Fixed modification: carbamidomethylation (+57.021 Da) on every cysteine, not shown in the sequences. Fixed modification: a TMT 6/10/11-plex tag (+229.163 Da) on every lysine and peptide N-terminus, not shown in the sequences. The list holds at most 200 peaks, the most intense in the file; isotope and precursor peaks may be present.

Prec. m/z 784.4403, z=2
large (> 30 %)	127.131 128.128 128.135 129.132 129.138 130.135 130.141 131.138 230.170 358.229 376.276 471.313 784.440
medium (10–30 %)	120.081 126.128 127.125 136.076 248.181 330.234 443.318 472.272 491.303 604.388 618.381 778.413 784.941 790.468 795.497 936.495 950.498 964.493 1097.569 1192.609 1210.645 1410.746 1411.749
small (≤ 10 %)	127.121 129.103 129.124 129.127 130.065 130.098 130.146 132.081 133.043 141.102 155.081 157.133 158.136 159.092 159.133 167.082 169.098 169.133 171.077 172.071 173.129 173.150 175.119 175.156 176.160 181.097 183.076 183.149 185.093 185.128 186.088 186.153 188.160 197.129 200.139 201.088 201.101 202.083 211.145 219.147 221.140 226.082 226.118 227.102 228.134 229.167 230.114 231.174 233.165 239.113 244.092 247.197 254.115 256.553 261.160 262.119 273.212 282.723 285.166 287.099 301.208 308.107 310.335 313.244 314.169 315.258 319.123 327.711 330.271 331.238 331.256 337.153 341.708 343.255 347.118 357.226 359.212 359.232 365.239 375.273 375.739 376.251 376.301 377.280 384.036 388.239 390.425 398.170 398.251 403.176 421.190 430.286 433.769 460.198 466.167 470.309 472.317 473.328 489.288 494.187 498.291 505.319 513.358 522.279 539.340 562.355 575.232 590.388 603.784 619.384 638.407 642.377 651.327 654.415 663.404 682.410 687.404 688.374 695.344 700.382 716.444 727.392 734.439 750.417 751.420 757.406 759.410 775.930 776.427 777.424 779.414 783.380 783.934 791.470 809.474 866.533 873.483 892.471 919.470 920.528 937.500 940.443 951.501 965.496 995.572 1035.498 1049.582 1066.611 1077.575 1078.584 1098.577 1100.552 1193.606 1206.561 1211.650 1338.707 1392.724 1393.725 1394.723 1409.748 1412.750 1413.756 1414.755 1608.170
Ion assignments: {"230.170": "whole tag", "376.276": "y(1)+", "129.138": "tag reporter", "358.229": "b(1)+", "784.440": "precursor++", "128.135": "tag reporter", "130.141": "tag reporter", "127.131": "tag reporter", "129.132": "tag reporter", "131.138": "tag reporter", "130.135": "tag reporter", "471.313": "b(2)+", "128.128": "tag reporter", "126.128": "tag reporter", "778.413": "b(4)+", "330.234": "a(1)+", "784.941": "precursor++ iso1", "491.303": "y(2)+", "618.381": "b(3)+", "604.388": "y(3)+", "790.468": "y(4)+", "950.498": "y(5)+", "1097.569": "y(6)+", "1192.609": "b(7)+", "127.125": "tag reporter", "443.318": "a(2)+", "964.493": "b(5)+", "120.081": "Imm-F", "1210.645": "y(7)+", "936.495": "a(5)+", "750.417": "a(4)+", "159.092": "Imm-W", "1077.575": "b(6)+", "1193.606": "b(7)+ iso1", "590.388": "a(3)+", "377.280": "y(1)+ iso1", "421.190": "int(LFC)", "937.500": "a(5)+ iso1", "319.123": "int(CW-CO)", "619.384": "b(3)+ iso1", "308.107": "int(FC)", "779.414": "b(4)+ iso1", "751.420": "a(4)+ iso1", "1098.577": "y(6)+ iso1", "231.174": "whole tag iso1", "1211.650": "y(7)+ iso1", "359.232": "b(1)+ iso1", "1049.582": "a(6)+", "776.427": "precursor-NH3++ iso1", "1078.584": "b(6)+ iso1", "133.043": "Imm-C(cam)", "494.187": "int(FCW)", "951.501": "y(5)+ iso1", "347.118": "int(CW)", "775.930": "precursor-NH3++", "965.496": "b(5)+ iso1", "791.470": "y(4)+ iso1", "129.127": "tag reporter", "130.146": "tag reporter", "472.317": "b(2)+ iso1", "233.165": "int(LF-CO)", "331.238": "a(1)+ iso1", "261.160": "int(LF)", "460.198": "int(CWI)", "575.232": "int(CWID)", "127.121": "tag reporter", "129.124": "tag reporter"}
Rank 1: QLFCWIDK
P(correct): 50%
Close rivals: QLFCWLDK - 50%
Measured neutral mass: 1566.866 Da
Likely also present: ASTPNGYDNGIIWATWK/3 at m/z 784.75, with b(2)+ 388.239, b(3)+ 489.288, y(2)+ 562.355, y(3)+ 663.404, b(5)+ 700.382, y(4)+ 734.439, b(6)+ 757.406, b(8)+ 1035.498, b(10)+ 1206.561

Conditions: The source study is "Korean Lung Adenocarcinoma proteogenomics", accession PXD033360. The sample analysed here came from Homo sapiens. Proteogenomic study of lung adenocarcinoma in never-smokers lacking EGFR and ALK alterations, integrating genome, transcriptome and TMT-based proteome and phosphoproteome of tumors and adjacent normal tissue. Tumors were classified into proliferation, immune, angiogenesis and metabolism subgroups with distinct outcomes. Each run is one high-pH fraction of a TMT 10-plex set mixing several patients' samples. Sample conditions: material: lung tissue; clinical group: never-smoker lung adenocarcinoma without EGFR or ALK alteration; extract: tryptic peptides, high-pH reversed-phase fraction, global proteome; fraction: 24. The protein sample was treated with trypsin for digestion. Data were collected with HCD fragmentation on Q Exactive.